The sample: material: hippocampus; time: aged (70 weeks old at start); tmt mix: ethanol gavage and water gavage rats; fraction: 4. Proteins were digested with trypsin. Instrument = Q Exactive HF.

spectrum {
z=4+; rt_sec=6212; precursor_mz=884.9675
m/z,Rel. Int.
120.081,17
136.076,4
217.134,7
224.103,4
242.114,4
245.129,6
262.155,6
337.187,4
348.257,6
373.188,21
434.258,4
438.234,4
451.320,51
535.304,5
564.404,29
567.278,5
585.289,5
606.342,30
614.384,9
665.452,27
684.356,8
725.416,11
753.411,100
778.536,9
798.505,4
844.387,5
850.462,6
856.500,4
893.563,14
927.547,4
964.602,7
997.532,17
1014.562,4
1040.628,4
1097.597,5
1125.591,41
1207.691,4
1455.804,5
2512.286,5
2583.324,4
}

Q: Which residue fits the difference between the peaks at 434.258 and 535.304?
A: The peaks are 101.046 apart, matching threonine (T) with residue mass 101.048.

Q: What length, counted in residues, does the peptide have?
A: 26 residues long.

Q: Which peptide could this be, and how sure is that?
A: (+304.21)-ETAFPFQPGSITEVC(+57.02)ITFDQADLTIK(+304.21)
Conf.: 0.99
Competing matches: none

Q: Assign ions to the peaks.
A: 120.08 F immonium, 217.13 int FP-CO, 224.10 int PGS-H2O, 242.11 int PGS, 245.13 int FP, 373.19 int PFQ, 434.26 b1+, 451.32 y1+, 535.30 b2+, 564.40 y2+, 585.29 int PGSITE, 606.34 b3+, 665.45 y3+, 725.42 a4+, 753.41 b4+, 778.54 y4+, 850.46 b5+, 893.56 y5+, 964.60 y6+, 997.53 b6+, 1097.60 a7+, 1125.59 b7+, 1207.69 y8+, 1455.80 y10+

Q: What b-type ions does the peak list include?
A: b1, b2, b3, b4, b5, b6 and b7.

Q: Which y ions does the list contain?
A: y1, y2, y3, y4, y5, y6, y8 and y10.